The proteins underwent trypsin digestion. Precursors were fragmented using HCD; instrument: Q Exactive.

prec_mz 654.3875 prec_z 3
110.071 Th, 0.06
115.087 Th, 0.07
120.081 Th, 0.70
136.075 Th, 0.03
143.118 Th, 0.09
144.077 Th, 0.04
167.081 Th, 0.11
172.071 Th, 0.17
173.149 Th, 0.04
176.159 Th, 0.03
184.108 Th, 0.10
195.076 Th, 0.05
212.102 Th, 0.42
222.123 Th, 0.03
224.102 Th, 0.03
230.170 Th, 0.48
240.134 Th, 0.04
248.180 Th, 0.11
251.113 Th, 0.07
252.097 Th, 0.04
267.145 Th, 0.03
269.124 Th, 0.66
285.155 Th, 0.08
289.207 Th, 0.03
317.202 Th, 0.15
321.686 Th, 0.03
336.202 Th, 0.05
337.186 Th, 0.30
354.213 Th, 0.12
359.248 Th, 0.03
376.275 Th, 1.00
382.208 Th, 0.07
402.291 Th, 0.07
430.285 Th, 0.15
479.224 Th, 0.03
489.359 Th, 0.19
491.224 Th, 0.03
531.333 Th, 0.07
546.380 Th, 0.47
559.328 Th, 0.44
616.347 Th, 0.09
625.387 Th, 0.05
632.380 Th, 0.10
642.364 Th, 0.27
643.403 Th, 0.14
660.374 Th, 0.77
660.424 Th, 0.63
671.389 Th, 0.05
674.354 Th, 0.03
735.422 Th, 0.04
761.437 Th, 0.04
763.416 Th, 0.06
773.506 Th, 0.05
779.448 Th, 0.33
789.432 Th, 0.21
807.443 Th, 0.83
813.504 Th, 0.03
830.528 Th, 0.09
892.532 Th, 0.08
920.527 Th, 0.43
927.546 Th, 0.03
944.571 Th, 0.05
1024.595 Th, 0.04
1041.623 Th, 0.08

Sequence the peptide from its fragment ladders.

For precursor m/z 654.3875 and charge 3+: neutral mass 1960.141 Da.

y series (read from the C-terminus; start 19.018, water plus a proton):
y1 376.275: +357.257 = K(+229.16)
y2 489.359: +113.084 = L/I
y3 546.380: +57.021 = G
y4 660.424: +114.044 = N
y5 773.506: +113.082 = L/I
y6 830.528: +57.022 = G
y7 944.571: +114.043 = N
y8 1041.623: +97.052 = P
From the end of the y ladder to the whole peptide (MH+): 919.52 = an unread stretch

The b series goes from the N-terminus, and its starting value is a proton (1.007):
b1 317.202: +316.195 = S with the terminal +229.16
b2 430.285: +113.083 = L/I
b3 559.328: +129.043 = E
b4 660.374: +101.046 = T
b5 807.443: +147.069 = F
b6 920.527: +113.084 = L/I

The matched peptide reads [TMT6plex]-SLETFLPNGINGIK[TMT6plex] and has a calculated mass of 1960.140 Da. The masses do not tell L from I, so that choice is not read from the ladders.

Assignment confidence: 0.99
Marked peaks: 120.081 -> immonium F; 144.077 -> NG-28 internal; 172.071 -> NG internal; 184.108 -> PN-28 internal; 212.102 -> PN internal; 230.170 -> intact tag; 269.124 -> PNG internal; 285.155 -> NGI internal; 289.207 -> a1; 317.202 -> b1; 359.248 -> y1-17; 376.275 -> y1; 382.208 -> LPNG internal; 402.291 -> a2; 430.285 -> b2; 489.359 -> y2; 531.333 -> a3; 546.380 -> y3; 559.328 -> b3; 632.380 -> a4; 642.364 -> b4-18; 660.374 -> b4; 660.424 -> y4; 773.506 -> y5; 779.448 -> a5; 789.432 -> b5-18; 807.443 -> b5; 813.504 -> y6-17; 830.528 -> y6; 892.532 -> a6; 920.527 -> b6; 927.546 -> y7-17; 944.571 -> y7; 1024.595 -> y8-17; 1041.623 -> y8